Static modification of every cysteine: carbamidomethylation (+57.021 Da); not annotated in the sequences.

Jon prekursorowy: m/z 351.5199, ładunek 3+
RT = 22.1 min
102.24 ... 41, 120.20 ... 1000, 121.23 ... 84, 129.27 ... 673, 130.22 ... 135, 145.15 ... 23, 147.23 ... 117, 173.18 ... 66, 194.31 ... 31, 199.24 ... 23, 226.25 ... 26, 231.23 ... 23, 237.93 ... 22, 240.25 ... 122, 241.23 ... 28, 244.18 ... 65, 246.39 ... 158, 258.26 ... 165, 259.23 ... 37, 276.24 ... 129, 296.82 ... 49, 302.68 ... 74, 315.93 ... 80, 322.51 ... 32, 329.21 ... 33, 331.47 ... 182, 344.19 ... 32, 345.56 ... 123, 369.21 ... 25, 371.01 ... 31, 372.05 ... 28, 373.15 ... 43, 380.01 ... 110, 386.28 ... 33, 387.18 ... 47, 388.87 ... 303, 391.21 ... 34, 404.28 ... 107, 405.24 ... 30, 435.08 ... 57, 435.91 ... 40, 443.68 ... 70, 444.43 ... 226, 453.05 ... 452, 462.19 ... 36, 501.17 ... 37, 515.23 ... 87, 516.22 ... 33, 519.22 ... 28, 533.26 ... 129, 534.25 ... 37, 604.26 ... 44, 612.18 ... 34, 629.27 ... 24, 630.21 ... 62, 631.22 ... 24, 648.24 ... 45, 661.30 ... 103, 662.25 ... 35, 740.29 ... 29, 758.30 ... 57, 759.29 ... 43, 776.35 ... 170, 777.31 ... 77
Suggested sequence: no confident match
Measured neutral mass: 1051.538 Da

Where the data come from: Proteins were digested with trypsin. Frag. method: HCD. The fragment scans are low resolution (about ±0.5 m/z).